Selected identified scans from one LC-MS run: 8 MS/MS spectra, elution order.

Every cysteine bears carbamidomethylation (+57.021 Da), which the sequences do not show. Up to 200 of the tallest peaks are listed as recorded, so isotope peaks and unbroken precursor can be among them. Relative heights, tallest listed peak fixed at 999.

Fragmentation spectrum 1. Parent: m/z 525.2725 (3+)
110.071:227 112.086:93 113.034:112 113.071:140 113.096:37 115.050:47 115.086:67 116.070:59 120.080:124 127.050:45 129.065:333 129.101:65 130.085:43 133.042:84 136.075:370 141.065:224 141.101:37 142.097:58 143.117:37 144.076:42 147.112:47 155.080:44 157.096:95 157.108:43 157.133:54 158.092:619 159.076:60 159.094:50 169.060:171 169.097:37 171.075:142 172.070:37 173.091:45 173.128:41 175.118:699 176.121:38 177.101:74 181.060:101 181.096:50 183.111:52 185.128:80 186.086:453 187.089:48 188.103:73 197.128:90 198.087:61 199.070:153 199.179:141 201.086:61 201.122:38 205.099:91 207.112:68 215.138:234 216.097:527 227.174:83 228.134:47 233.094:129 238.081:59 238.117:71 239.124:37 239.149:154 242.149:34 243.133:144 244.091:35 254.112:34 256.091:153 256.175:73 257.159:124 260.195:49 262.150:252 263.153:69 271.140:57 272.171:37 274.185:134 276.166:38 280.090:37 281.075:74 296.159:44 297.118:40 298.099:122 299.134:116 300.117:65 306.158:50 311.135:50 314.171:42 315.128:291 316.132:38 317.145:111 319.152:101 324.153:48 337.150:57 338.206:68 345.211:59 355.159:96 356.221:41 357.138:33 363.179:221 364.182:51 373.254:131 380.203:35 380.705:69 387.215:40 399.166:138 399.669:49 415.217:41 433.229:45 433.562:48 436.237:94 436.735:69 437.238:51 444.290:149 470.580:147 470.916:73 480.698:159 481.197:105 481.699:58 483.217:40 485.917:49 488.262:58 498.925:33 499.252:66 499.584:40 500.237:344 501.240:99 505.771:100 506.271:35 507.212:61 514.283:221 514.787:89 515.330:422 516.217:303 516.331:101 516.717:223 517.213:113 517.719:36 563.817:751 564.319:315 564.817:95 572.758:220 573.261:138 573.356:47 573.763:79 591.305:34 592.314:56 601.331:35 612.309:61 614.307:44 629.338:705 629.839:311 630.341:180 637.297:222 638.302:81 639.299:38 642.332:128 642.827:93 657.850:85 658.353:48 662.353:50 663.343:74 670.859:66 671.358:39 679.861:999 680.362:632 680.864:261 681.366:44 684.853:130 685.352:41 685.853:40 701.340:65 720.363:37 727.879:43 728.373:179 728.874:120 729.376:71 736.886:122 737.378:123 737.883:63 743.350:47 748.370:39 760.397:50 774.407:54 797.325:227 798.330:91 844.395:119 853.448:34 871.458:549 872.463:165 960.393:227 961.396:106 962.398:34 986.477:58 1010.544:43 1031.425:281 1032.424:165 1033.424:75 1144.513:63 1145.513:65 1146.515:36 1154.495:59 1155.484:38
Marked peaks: y1 (175.118), y2 (274.185), y3 (373.254), y4 (444.290), y5 (515.330), y8 (774.407), y9 (871.458), y9 2+ (436.237), y10 2+ (514.283), y11 2+ (563.817), y12 2+ (629.338), y13 2+ (679.861), y14 2+ (736.886), b2 (216.097), b3 (317.145), y1-H2O (157.108), y1-NH3 (158.092), y2-H2O (256.175), y2-NH3 (257.159), y9-H2O (853.448), y10-NH3 2+ (505.771), y13-H2O 2+ (670.859), y14-H2O 2+ (727.879), y14-NH3 2+ (728.373), b2-H2O (198.087), b2-NH3 (199.070), b3-H2O (299.134), b3-NH3 (300.117), a2 (188.103), int(PG) (155.080), int(TM-CO) (205.099), int(TM) (233.094), int(AAV) (242.149), int(PGSD) (357.138), int(MVR) (387.215), int(TMVR) (488.262), R-NH3 immonium (112.086), y1-NH3 13C (159.094), y1 13C (176.121), y9 2+ 13C (436.735), y9 2+ 13C2 (437.238), y10-NH3 2+ 13C (506.271), y10 2+ 13C (514.787), y5 13C (516.331), y11 2+ 13C (564.319), y11 2+ 13C2 (564.817), y12 2+ 13C (629.839), y12 2+ 13C2 (630.341), y13-H2O 2+ 13C (671.358), y13 2+ 13C (680.362), y13 2+ 13C2 (680.864), y13 2+ 13C3 (681.366), y14-NH3 2+ 13C (728.874), y14-NH3 2+ 13C2 (729.376), y9 13C (872.463)
Ranked matches: {"TNTMVRPGSDAAVVR": 0.99}
Calculated mass: 1572.8042 Da; Backbone bonds with an ion: 12 of 14; Species: Nitrospira moscoviensis
Probable second peptide in the scan: NAEIIAYCHHGMR, charge 3, m/z 524.58; its peaks: b2 (186.086), y2 (306.158), b3 (315.128), y3 (363.179), y4 (500.237), y5 (637.297), y6 (797.325), y7 (960.393), y8 (1031.425), y9 (1144.513)

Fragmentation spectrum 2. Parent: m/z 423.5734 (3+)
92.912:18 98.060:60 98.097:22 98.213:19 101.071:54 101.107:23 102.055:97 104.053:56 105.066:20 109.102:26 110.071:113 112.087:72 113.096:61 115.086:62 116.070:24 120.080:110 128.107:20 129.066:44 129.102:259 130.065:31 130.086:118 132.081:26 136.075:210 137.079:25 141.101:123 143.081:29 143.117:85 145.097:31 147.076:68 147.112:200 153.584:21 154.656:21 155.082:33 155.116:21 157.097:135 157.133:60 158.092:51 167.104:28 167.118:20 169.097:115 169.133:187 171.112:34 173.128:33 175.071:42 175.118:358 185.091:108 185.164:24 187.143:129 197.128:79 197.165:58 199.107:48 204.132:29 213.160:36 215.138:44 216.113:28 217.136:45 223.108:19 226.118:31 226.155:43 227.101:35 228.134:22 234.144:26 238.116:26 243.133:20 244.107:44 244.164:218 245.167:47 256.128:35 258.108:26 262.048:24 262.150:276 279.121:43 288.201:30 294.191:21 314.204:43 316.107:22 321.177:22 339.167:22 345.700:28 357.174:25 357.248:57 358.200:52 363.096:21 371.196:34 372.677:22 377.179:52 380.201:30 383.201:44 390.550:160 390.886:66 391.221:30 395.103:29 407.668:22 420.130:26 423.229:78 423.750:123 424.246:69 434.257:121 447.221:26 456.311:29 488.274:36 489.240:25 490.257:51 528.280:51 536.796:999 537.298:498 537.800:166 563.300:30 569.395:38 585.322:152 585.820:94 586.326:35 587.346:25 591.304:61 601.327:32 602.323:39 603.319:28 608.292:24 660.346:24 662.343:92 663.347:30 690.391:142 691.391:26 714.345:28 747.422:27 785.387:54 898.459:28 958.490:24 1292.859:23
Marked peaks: y1 (175.118), y2 (288.201), y6 (690.391), y6 2+ (345.700), y8 2+ (488.274), y9 2+ (536.796), y9 3+ (358.200), y10 2+ (585.322), y10 3+ (390.550), b2 (197.128), b7 (747.422), y1-NH3 (158.092), y9-NH3 2+ (528.280), b8-NH3 2+ (447.221), a2 (169.133), int(PER) (383.201), E immonium (102.055), R-NH3 immonium (112.087), Y immonium (136.075), Y immonium 13C (137.079), y10 3+ 13C (390.886), y10 3+ 13C2 (391.221), y9 2+ 13C (537.298), y9 2+ 13C2 (537.800), y10 2+ 13C (585.820), y10 2+ 13C2 (586.326), y6 13C (691.391)
Ranked matches: {"VPPERPAYAIR": 0.99}
Calculated mass: 1267.7037 Da; Backbone bonds with an ion: 7 of 10; Species: Nitrospira moscoviensis

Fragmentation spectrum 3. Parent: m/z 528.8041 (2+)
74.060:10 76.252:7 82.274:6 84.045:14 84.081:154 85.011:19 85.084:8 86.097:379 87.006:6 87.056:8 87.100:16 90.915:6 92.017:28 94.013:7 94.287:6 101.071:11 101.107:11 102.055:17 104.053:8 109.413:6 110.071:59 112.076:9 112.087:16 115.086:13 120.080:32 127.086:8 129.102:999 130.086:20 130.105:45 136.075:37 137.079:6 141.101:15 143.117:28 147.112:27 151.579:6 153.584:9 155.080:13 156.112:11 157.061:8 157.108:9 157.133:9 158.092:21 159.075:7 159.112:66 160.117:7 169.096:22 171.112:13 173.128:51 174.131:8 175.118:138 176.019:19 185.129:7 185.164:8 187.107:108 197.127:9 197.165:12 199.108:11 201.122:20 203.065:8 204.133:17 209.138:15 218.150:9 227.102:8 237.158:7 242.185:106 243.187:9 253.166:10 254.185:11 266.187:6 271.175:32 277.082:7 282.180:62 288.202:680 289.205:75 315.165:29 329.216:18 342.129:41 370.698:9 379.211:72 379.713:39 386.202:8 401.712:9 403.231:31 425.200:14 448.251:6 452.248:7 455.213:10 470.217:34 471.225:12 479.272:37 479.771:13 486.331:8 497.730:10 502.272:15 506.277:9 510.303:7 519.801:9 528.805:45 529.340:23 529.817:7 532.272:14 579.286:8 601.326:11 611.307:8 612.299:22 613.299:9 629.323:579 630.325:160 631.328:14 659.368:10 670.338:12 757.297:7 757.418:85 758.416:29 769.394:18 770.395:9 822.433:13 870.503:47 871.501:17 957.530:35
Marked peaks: y1 (175.118), y2 (288.202), y3 (403.231), y4 (532.272), y5 (629.323), y5 2+ (315.165), y6 (757.418), y6 2+ (379.211), y7 (870.503), y8 (957.530), y8 2+ (479.272), b2 (187.107), b7 (769.394), y1-H2O (157.108), y1-NH3 (158.092), y2-NH3 (271.175), y3-NH3 (386.202), y5-H2O (611.307), y5-NH3 (612.299), y6-NH3 2+ (370.698), b2-H2O (169.096), b3-H2O (282.180), a2 (159.112), parent-H2O 2+ (519.801), parent 2+ (528.805), int(SL-CO) (173.128), int(PE-CO) (199.108), int(SL) (201.122), int(PE) (227.102), int(LK) (242.185), int(SLK) (329.216), int(PED) (342.129), int(PEDL) (455.213), E-H2O immonium (84.045), K-NH3 immonium (84.081), L/I immonium (86.097), K immonium (101.107), E immonium (102.055), R-NH3 immonium (112.087), K-NH3 immonium 13C (85.084), L/I immonium 13C (87.100), a2 13C (160.117), int(SL-CO) 13C (174.131), int(LK) 13C (243.187), y2 13C (289.205), y6 2+ 13C (379.713), y8 2+ 13C (479.771), y5-NH3 13C (613.299), y5 13C (630.325), y5 13C2 (631.328), y6 13C (758.416), b7 13C (770.395), y7 13C (871.501)
Ranked matches: {"VSLKPEDLR": 0.99}
Calculated mass: 1055.5975 Da; Backbone bonds with an ion: 8 of 8; Species: Nitrospira moscoviensis

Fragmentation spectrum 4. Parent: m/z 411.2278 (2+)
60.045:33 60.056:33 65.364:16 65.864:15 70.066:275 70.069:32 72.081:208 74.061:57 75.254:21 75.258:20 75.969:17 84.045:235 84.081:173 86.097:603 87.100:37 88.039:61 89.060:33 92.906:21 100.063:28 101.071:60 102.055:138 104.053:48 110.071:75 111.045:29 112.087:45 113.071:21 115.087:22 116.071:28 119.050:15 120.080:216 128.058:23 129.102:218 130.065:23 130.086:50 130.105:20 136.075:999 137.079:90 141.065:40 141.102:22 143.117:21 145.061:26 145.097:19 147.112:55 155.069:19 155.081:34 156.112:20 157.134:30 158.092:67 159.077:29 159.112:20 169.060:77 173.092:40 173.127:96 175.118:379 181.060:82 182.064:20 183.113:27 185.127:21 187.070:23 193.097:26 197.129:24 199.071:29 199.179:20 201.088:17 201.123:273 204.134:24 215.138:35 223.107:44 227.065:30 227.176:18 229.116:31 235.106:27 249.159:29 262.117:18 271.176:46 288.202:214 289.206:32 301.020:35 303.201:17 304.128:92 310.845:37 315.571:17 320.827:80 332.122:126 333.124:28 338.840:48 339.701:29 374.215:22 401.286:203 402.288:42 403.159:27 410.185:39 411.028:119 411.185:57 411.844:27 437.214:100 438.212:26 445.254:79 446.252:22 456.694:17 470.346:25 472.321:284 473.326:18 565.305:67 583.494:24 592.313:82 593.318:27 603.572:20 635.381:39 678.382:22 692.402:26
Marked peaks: y1 (175.118), y2 (288.202), y3 (401.286), y4 (472.321), y5 (635.381), y6 (692.402), b2 (187.070), y1-NH3 (158.092), y2-NH3 (271.176), b2-H2O (169.060), b3-H2O (332.122), b4-H2O (403.159), a1 (102.055), a2 (159.077), int(AL-CO) (157.134), int(AL) (185.127), int(LL-CO) (199.179), int(LL) (227.176), int(YA) (235.106), E-H2O immonium (84.045), L/I immonium (86.097), R-NH3 immonium (112.087), Y immonium (136.075), L/I immonium 13C (87.100), Y immonium 13C (137.079), y2 13C (289.206), b3-H2O 13C (333.124), y3 13C (402.288), y4 13C (473.326)
Ranked matches: {"EGYALLR": 0.99}
Calculated mass: 820.4443 Da; Backbone bonds with an ion: 6 of 6; Species: Nitrospira moscoviensis

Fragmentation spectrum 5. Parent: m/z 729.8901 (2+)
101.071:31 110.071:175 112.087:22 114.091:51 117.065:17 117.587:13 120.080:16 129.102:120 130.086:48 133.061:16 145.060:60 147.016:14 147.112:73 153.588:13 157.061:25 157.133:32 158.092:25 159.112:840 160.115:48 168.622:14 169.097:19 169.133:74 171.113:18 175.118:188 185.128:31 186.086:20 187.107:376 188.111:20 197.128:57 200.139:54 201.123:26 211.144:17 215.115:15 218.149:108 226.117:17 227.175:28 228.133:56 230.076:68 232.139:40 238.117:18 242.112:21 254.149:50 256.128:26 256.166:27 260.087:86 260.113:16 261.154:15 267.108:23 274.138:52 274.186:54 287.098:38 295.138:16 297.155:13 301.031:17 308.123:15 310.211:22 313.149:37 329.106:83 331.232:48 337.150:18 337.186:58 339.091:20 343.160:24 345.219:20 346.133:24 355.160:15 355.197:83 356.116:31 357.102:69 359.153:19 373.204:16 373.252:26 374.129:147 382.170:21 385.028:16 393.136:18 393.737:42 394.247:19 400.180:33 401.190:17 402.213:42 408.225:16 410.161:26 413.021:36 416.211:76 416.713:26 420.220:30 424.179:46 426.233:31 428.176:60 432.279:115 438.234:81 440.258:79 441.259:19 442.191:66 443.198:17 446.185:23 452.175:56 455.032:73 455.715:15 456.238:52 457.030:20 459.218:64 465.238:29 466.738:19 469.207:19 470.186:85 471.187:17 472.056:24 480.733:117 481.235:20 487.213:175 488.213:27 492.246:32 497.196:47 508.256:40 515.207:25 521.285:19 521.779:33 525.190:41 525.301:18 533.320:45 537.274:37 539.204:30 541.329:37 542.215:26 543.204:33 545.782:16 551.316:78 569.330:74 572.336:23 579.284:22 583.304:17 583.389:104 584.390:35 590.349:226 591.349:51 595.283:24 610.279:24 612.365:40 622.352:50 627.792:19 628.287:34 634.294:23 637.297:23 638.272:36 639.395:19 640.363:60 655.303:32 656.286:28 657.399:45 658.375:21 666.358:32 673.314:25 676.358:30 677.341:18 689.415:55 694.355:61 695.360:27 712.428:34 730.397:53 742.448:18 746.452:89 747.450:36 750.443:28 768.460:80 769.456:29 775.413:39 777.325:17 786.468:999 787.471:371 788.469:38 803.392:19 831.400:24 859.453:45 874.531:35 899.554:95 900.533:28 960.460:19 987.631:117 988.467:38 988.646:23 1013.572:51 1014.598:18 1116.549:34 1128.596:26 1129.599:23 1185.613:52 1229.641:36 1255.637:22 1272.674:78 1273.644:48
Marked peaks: y1 (147.112), y2 (218.149), y3 (331.232), y4 (432.279), y6 (590.349), y7 (689.415), y8 (786.468), y8 2+ (393.737), y9 (899.554), y13 (1272.674), b2 (187.107), b3 (274.138), b5 (446.185), b7 (673.314), y1-H2O (129.102), y1-NH3 (130.086), y2-H2O (200.139), y2-NH3 (201.123), y6-H2O (572.336), y8-H2O (768.460), y13-NH3 (1255.637), b2-H2O (169.097), b3-H2O (256.128), b4-H2O (313.149), b5-H2O (428.176), b6-H2O (542.215), b6-NH3 (543.204), b7-H2O (655.303), b7-NH3 (656.286), a2 (159.112), int(SG-CO) (117.065), int(SG) (145.060), int(LA-CO) (157.133), int(PV-CO) (169.133), int(LA) (185.128), int(PV) (197.128), int(LP) (211.144), int(NL) (228.133), int(DN) (230.076), int(PVG) (254.149), int(SGD) (260.087), int(GDN) (287.098), int(LPV) (310.211), int(DNL) (343.160), int(PVGT) (355.197), int(VSGD) (359.153), int(GTTL) (373.204), int(SGDN) (374.129), int(GDNL) (400.180), int(PVGTTL) (569.330), a2 13C (160.115), b2 13C (188.111), y6 13C (591.349), y8 13C (787.471), y8 13C2 (788.469)
Ranked matches: {"SVSGDNLPVGTTLAK": 0.99}
Calculated mass: 1457.7726 Da; Backbone bonds with an ion: 11 of 14; Species: Nitrospira moscoviensis
Probable second peptide in the scan: RHVDSVHELQESDQALLGR, charge 3, m/z 730.37; its peaks: y1 (175.118), y2 (232.139), y6 (657.399), b6 (694.355), y8 (859.453), b8 (960.460), y11 (1229.641)

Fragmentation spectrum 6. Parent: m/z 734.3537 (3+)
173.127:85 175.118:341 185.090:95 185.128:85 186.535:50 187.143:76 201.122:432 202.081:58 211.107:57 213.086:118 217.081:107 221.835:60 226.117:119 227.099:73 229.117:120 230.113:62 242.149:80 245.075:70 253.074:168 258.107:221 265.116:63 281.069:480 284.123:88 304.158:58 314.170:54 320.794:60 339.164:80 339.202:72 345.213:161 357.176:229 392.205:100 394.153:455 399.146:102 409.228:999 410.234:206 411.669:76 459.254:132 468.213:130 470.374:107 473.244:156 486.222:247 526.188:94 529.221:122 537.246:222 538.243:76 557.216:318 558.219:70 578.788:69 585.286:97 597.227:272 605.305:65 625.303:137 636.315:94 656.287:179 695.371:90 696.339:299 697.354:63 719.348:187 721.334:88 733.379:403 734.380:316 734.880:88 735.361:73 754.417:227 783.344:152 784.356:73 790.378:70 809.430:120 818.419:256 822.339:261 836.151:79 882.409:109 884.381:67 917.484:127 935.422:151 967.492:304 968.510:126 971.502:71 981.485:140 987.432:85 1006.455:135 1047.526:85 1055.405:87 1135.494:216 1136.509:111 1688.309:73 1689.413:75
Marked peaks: y1 (175.118), y3 (409.228), y5 (625.303), y6 (696.339), y7 (809.430), y9 (967.492), b2 (245.075), b5 (526.188), b6 (597.227), b8 (822.339), b8 2+ (411.669), b9 (935.422), b9 2+ (468.213), b10 (1006.455), b11 (1135.494), y3-NH3 (392.205), a2 (217.081), int(LAE) (314.170), int(PQL) (339.202), int(AEVG) (357.176), y3 13C (410.234)
Ranked matches: {"DESGHAPQLAEVGTLATDPHR": 0.99}
Calculated mass: 2200.0509 Da; Backbone bonds with an ion: 13 of 20; Species: Nitrospira moscoviensis

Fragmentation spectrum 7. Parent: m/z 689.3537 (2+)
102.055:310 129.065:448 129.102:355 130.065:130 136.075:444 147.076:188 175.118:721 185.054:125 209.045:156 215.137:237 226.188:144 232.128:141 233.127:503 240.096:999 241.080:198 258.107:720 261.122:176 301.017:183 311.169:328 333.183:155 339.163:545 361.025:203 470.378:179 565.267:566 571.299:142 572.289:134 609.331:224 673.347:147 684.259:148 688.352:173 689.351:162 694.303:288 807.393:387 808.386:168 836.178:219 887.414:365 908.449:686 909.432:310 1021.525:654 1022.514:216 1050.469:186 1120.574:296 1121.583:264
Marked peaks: y1 (175.118), y5 (565.267), y6 (694.303), y7 (807.393), y8 (908.449), y9 (1021.525), y10 (1120.574), b2 (258.107), b5 (571.299), b2-H2O (240.096), b2-NH3 (241.080), b3-H2O (339.163), a1 (102.055), parent 2+ (689.351), int(LT) (215.137), y10 13C (1121.583)
Ranked matches: {"EQVLTLEGFADR": 0.99}
Calculated mass: 1376.6936 Da; Backbone bonds with an ion: 7 of 11; Species: Nitrospira moscoviensis

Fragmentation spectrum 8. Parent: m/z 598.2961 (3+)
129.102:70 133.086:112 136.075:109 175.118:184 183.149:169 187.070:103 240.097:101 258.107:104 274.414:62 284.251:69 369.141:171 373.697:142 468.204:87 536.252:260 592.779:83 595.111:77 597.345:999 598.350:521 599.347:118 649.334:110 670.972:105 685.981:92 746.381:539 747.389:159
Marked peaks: y1 (175.118), y4 (536.252), y5 (649.334), y6 (746.381), y6 2+ (373.697), b2 (258.107), b2-H2O (240.097), b3-H2O (369.141), b4-H2O (468.204), int(GE) (187.070), Y immonium (136.075), y6 13C (747.389)
Ranked matches: {"EQEVYVGELPLMTER": 0.90}
Calculated mass: 1791.8713 Da; Backbone bonds with an ion: 5 of 14; Species: Nitrospira moscoviensis

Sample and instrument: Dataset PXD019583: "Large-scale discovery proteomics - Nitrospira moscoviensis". Taxon: Nitrospira moscoviensis. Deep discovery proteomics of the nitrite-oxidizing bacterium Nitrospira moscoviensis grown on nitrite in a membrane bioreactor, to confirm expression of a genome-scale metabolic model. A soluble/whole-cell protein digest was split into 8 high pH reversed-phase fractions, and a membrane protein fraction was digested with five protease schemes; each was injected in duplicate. Experimental condition: run type: fraction series; strain: M-1; genome: NZ_CP011801.1; material: cells; medium: NOB mineral salts medium with nitrite; setting: membrane bioreactor, steady state; extract: soluble protein fraction, high pH reversed-phase fractionated; fraction: high pH fraction 3. Digestion: trypsin. Instrument = Q Exactive.